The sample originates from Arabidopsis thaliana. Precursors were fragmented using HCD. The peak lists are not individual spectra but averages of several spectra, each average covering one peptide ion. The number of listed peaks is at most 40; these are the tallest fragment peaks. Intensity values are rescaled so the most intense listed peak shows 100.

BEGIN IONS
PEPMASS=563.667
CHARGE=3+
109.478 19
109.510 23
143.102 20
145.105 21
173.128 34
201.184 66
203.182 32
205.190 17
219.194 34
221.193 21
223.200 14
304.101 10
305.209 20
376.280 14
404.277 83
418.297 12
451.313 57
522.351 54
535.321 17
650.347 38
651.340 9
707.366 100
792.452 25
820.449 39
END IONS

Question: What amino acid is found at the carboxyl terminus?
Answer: Lysine, written K.

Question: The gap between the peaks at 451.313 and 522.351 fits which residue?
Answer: Observed difference: 71.038. Matching residue: alanine (A). Residue mass: 71.037.

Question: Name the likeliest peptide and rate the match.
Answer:
#1 (+304.21)-VMDGLFSLAK(+304.21) | 99%

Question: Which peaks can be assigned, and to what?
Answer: 305.209 cleaved tag, 376.280 a1, 404.277 b1, 451.313 y1, 522.351 y2, 535.321 b2, 650.347 b3, 651.340 b3+i, 707.366 b4, 792.452 a5, 820.449 b5

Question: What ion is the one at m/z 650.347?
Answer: m/z 650.347 is due to b3, that is, the first 3 residues (VMD), charge 1+.

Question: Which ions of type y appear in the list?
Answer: y1 and y2.